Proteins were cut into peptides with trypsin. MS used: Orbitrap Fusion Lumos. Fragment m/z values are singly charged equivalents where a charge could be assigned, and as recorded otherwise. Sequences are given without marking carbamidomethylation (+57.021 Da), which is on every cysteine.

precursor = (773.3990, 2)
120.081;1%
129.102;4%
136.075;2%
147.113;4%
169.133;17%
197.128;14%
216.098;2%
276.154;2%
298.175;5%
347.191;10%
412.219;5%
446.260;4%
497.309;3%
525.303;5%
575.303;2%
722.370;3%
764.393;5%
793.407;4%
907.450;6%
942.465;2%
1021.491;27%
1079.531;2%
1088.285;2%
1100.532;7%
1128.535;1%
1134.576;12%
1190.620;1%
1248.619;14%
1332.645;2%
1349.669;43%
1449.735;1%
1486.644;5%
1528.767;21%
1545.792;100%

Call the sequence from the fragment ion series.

Precursor m/z 773.3990, charge 2+, neutral mass 1544.783 Da.

Stepping through the y ions from the C-terminus, beginning from water plus a proton (19.018):
y1 147.113: +128.095 = K
y2 276.154: +129.041 = E
y3 347.191: +71.037 = A
y4 446.260: +99.069 = V
y5 575.303: +129.043 = E
y6 722.370: +147.067 = F
y7 793.407: +71.037 = A
y8 907.450: +114.043 = N
y9 1021.491: +114.041 = N
y10 1134.576: +113.085 = L/I
y11 1248.619: +114.043 = N
y12 1349.669: +101.050 = T
Beyond the last y ion, up to the whole peptide (MH+): 196.12 = possibly P + V

b-ion series, N-terminus onward, starting at 1.007 (a proton):
b2 197.128: +196.121 = possibly P + V
b3 298.175: +101.047 = T
b4 412.219: +114.044 = N
b5 525.303: +113.084 = L/I
b ion 1100.532: +575.229 = an open gap

That gives [gap 196.121]TNLNNAFEVAEK; these steps do not settle the rest. Leu and Ile weigh the same, so both are written L.

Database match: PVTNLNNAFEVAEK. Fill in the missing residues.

196.121 = PV (calculated 196.121)
Total: 1544.783 Da calculated, 1544.783 Da from the precursor.

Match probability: 99%
Annotation: 120.08 is immonium F | 129.10 is y1-18 | 147.11 is y1 | 169.13 is a2 | 197.13 is b2 | 216.10 is TN internal | 276.15 is y2 | 298.18 is b3 | 347.19 is y3 | 412.22 is b4 | 446.26 is y4 | 497.31 is a5 | 525.30 is b5 | 575.30 is y5 | 722.37 is y6 | 764.39 is precursor-18^2 | 793.41 is y7 | 907.45 is y8 | 1021.49 is y9 | 1100.53 is b10 | 1134.58 is y10 | 1248.62 is y11 | 1332.65 is y12-17 | 1349.67 is y12 | 1545.79 is precursor